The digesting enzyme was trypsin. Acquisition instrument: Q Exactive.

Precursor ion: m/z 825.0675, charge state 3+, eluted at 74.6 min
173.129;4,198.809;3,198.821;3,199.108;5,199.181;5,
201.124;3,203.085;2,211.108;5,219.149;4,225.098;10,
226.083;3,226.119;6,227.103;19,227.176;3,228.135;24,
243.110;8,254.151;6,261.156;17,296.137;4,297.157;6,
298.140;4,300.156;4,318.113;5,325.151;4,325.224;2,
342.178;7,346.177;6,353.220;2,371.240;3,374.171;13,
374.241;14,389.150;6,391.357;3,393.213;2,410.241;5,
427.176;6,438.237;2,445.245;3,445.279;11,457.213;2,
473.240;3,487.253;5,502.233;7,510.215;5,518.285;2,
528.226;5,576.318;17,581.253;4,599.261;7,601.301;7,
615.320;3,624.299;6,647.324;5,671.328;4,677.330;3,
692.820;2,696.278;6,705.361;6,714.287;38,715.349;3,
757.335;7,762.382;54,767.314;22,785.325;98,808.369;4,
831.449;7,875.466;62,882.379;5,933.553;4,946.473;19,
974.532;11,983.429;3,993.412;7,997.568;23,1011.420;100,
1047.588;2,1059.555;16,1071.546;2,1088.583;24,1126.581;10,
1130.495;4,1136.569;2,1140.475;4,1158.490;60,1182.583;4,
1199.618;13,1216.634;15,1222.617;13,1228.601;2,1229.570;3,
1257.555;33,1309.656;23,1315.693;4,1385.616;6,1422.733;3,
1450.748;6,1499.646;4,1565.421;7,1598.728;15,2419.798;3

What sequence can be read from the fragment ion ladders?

The uncharged mass of the precursor at m/z 825.0675 (3+) is 2472.181 Da.

y ions: C-terminus first, starting mass water plus a proton (19.018):
y2 261.156: +242.138 = a gap (could be E + L/I, or K + N, in either order)
y3 374.241: +113.085 = L/I
y4 445.279: +71.038 = A
y5 576.318: +131.039 = M
y6 705.361: +129.043 = E
y7 762.382: +57.021 = G
y8 875.466: +113.084 = L/I
y9 974.532: +99.066 = V
y10 1088.583: +114.051 = N
y11 1216.634: +128.051 = Q
y12 1315.693: +99.059 = V
Intact peptide (MH+) less the final y ion: 1157.49 = a gap (residues unknown)

b fragments, read from the N-terminus, starting with one proton (1.007):
b2 225.098: +224.091 = a gap (could be H + S, in either order)
b3 296.137: +71.039 = A
b4 427.176: +131.039 = M
b5 528.226: +101.050 = T
b6 599.261: +71.035 = A
b7 714.287: +115.026 = D
b8 785.325: +71.038 = A
b9 882.379: +97.054 = P
b10 1011.420: +129.041 = E
b11 1158.490: +147.070 = F
b12 1257.555: +99.065 = V
b13 1385.616: +128.061 = Q
b15 1598.728: +213.112 = a gap (could be G + R, or N + V, in either order)

Putting the steps together: [gap 224.091]AMTADAPEFVQNVLGEMAL[gap 242.138]. This is not a full sequence. Read L as L or I.

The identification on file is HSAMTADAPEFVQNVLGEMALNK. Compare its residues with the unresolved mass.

Gap 224.091 -> HS (224.091)
Gap 242.138 -> NK (242.138)
The whole peptide comes to 2472.178 Da, against 2472.181 measured.

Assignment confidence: very high, 99%
Assigned peaks: 261.156 y2 | 374.241 y3 | 445.279 y4 | 576.318 y5 | 705.361 y6 | 762.382 y7 | 875.466 y8 | 438.237 y8²⁺ | 974.532 y9 | 1088.583 y10 | 1216.634 y11 | 1315.693 y12 | 225.098 b2 | 296.137 b3 | 427.176 b4 | 528.226 b5 | 599.261 b6 | 714.287 b7 | 785.325 b8 | 882.379 b9 | 1011.420 b10 | 1158.490 b11 | 1257.555 b12 | 1385.616 b13 | 1598.728 b15 | 1071.546 y10-NH3 | 1199.618 y11-NH3 | 510.215 b5-H2O | 581.253 b6-H2O | 696.278 b7-H2O | 767.314 b8-H2O | 993.412 b10-H2O | 1140.475 b11-H2O | 757.335 a8 | 983.429 a10 | 1130.495 a11 | 1229.570 a12 | 199.108 internal-PE-CO | 203.085 internal-AM | 227.103 internal-PE | 243.110 internal-QN | 298.140 internal-APE | 300.156 internal-LGE | 318.113 internal-GEM | 342.178 internal-VQN | 374.171 internal-PEF | 389.150 internal-GEMA | 473.240 internal-PEFV | 601.301 internal-PEFVQ
Looks chimeric with: LNLSYIDALEELEK, charge 2, m/z 825.44; its peaks: 228.135 b2 | 518.285 y4 | 647.324 y5 | 831.449 y7 | 946.473 y8 | 1059.555 y9 | 1222.617 y10 | 1309.656 y11 | 1422.733 y12